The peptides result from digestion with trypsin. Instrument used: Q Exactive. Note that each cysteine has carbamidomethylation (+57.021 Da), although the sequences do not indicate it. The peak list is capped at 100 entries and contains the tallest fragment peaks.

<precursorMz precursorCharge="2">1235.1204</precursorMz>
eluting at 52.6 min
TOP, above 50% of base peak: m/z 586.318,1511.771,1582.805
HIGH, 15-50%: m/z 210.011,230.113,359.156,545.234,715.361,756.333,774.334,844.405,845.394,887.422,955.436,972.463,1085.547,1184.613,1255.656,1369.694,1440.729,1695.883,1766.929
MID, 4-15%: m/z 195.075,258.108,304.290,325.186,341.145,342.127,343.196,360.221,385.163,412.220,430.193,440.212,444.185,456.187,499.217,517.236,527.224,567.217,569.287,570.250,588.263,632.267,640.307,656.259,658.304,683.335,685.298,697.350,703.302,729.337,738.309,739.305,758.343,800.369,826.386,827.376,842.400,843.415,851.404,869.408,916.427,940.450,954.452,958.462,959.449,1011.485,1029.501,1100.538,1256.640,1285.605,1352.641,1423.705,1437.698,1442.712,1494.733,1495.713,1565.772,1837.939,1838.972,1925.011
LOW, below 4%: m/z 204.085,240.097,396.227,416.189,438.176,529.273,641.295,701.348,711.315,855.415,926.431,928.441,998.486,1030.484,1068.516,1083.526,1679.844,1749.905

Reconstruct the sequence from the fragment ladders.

The uncharged mass of the precursor at m/z 1235.1204 (2+) is 2468.226 Da.

y series, reading in from the C-terminus, initial value water plus a proton (19.018):
y ion 360.221: +341.203 = a gap (residues unknown)
y ion 586.318: +226.097 = a gap that could be E + P
y ion 715.361: +129.043 = E
y ion 844.405: +129.044 = E
y ion 972.463: +128.058 = Q
y ion 1085.547: +113.084 = L/I
y ion 1184.613: +99.066 = V
y ion 1255.656: +71.043 = A
y ion 1369.694: +114.038 = N
y ion 1440.729: +71.035 = A
y ion 1511.771: +71.042 = A
y ion 1582.805: +71.034 = A
y ion 1695.883: +113.078 = L/I
y ion 1766.929: +71.046 = A
y ion 1925.011: +158.082 = a gap that could be A + S, or G + T
Interval from the last y ion to the full peptide (MH+): 544.22 = a gap (residues unknown)

b series, read from the N-terminus, starting from a proton (1.007):
b2 230.113: +229.106 = a gap that could be Q + T
b3 359.156: +129.043 = E
b4 545.234: +186.078 = W
b5 632.267: +87.033 = S
b6 703.302: +71.035 = A
b7 774.334: +71.032 = A
b8 887.422: +113.088 = L/I
b9 958.462: +71.040 = A
b10 1029.501: +71.039 = A
b11 1100.538: +71.037 = A
b13 1285.605: +185.067 = a gap that could be A + N, or G + Q

Partial sequence: [gap 229.106]EWSAALAAANAVLQEE[gap 226.097][gap 341.203]. Read L as L or I.

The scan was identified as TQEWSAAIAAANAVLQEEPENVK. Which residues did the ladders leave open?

TQ weighs 229.106, for the gap of 229.106.
PE weighs 226.095, for the gap of 226.097.
NVK weighs 341.206, for the gap of 341.203.
Whole peptide: calculated 2468.218 Da, measured 2468.226.

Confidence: 0.99
Identified fragments: 360.221 [y3] | 586.318 [y5] | 715.361 [y6] | 844.405 [y7] | 972.463 [y8] | 1085.547 [y9] | 1184.613 [y10] | 1255.656 [y11] | 1369.694 [y12] | 1440.729 [y13] | 1511.771 [y14] | 1582.805 [y15] | 1695.883 [y16] | 1766.929 [y17] | 1925.011 [y19] | 230.113 [b2] | 359.156 [b3] | 545.234 [b4] | 632.267 [b5] | 703.302 [b6] | 774.334 [b7] | 887.422 [b8] | 958.462 [b9] | 1029.501 [b10] | 1100.538 [b11] | 1285.605 [b13] | 343.196 [y3-NH3] | 569.287 [y5-NH3] | 697.350 [y6-H2O] | 826.386 [y7-H2O] | 827.376 [y7-NH3] | 954.452 [y8-H2O] | 955.436 [y8-NH3] | 1068.516 [y9-NH3] | 1423.705 [y13-NH3] | 1494.733 [y14-NH3] | 1565.772 [y15-NH3] | 1749.905 [y17-NH3] | 341.145 [b3-H2O] | 342.127 [b3-NH3] | 527.224 [b4-H2O] | 685.298 [b6-H2O] | 756.333 [b7-H2O] | 869.408 [b8-H2O] | 940.450 [b9-H2O] | 1011.485 [b10-H2O] | 517.236 [a4] | 240.097 [internal-QE-H2O] | 258.108 [internal-QE] | 440.212 [internal-PENV] | 444.185 [internal-QEW]